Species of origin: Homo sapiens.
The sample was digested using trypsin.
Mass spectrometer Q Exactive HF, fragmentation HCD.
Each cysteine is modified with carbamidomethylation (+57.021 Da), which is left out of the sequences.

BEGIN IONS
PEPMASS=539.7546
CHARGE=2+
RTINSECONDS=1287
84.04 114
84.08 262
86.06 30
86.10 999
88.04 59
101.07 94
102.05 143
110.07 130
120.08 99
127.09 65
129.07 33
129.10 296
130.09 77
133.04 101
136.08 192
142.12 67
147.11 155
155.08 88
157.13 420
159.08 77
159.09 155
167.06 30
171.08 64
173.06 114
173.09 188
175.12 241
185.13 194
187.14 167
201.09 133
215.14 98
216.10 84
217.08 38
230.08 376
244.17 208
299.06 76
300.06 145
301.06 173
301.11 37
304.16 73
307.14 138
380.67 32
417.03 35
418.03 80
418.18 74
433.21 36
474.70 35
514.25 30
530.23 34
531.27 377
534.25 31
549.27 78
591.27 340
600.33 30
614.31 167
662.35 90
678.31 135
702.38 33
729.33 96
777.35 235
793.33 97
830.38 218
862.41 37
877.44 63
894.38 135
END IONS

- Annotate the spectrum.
  immonium L/I	86.10
a2	157.13
y4	531.27
y1	175.12
y7-CH4SO	830.38
b2	185.13
y5-CH4SO	614.31
y5	678.31
y7	894.38
immonium Q-NH3	84.04
y6	793.33
y6-CH4SO	729.33
immonium Q	101.07
immonium D	88.04
b5-H2O	530.23
y4-NH3	514.25

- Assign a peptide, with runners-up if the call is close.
    ALTDM(ox)PQMR | near certain, 99%